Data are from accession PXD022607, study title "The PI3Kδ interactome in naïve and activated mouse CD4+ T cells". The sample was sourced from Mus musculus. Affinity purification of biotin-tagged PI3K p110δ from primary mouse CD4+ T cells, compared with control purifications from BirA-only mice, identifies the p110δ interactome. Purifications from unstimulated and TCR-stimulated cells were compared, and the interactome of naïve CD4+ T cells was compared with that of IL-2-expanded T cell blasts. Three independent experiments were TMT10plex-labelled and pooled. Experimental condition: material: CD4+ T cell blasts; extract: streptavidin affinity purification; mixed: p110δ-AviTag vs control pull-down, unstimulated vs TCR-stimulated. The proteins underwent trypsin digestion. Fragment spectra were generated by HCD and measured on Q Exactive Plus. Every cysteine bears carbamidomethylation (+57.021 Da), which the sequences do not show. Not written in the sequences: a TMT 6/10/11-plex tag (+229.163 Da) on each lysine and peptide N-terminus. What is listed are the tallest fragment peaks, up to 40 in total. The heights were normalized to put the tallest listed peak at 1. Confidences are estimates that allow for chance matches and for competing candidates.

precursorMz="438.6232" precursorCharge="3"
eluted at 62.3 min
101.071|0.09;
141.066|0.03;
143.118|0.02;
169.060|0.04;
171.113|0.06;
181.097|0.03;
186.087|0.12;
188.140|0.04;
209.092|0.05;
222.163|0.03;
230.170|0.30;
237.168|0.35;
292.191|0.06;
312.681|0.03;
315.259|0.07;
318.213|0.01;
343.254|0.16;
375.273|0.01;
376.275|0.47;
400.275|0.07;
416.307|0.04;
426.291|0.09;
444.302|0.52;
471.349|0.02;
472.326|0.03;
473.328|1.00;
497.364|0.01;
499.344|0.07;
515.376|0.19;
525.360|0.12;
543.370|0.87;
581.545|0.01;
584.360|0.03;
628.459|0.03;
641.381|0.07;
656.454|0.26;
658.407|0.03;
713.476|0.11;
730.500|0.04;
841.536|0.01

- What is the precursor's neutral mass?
  1312.848 Da, where the mass equals 3 times (m/z − 1.00728).

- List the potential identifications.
  1) LTVLGQPK, probability 99%

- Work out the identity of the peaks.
  y1 376.275; y2 473.328; y2^2 237.168; y4 658.407; b1 343.254; b2 444.302; b3 543.370; b4 656.454; b5 713.476; b6 841.536; y3-NH3 584.360; y4-NH3 641.381; b2-H2O 426.291; b3-H2O 525.360; a1 315.259; a2 416.307; a3 515.376; a4 628.459; int(LG-CO) 143.118; int(LG) 171.113; int(GQ) 186.087; imm Q 101.071; tag ion 230.170

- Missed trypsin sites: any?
  No.

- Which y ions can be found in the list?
  y1, y2 and y4.

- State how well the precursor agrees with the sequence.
  Against the calculated m/z of 438.6234, the error is -0.5 ppm.

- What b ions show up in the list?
  b1, b2, b3, b4, b5 and b6.